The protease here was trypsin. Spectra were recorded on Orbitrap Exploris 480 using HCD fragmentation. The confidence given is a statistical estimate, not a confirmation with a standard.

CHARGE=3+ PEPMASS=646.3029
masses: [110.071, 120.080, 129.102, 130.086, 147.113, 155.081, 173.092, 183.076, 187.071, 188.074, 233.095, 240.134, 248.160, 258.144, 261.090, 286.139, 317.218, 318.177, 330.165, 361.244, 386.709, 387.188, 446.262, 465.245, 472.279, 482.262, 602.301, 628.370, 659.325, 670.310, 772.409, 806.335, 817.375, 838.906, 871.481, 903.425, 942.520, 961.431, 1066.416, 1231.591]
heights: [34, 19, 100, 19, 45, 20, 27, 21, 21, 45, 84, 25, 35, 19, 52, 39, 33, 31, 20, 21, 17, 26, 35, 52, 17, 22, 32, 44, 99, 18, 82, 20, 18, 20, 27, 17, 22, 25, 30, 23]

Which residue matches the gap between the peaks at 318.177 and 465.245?
The spacing comes out at 147.068. That corresponds to phenylalanine (F), residue mass 147.068.

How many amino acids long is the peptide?
It has 17 residues.

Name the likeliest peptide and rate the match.
MESTEKC(cam)EAVIGHFNGK (prob. 99%)

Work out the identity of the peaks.
110.07 (immonium H); 120.08 (immonium F); 129.10 (y1-H2O); 130.09 (y1-NH3); 147.11 (y1); 233.10 (a2); 240.13 (int EK-H2O); 258.14 (int EK); 261.09 (b2); 318.18 (y3); 330.17 (y6++); 386.71 (y7++); 465.25 (y4); 602.30 (y5); 659.33 (y6); 772.41 (y7); 838.91 (y15++); 871.48 (y8); 903.43 (y16++); 942.52 (y9); 1066.42 (b9); 1231.59 (y11)

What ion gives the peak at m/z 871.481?
m/z 871.481 represents y8, namely the last 8 residues (VIGHFNGK), charge 1+.

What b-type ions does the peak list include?
b2 and b9.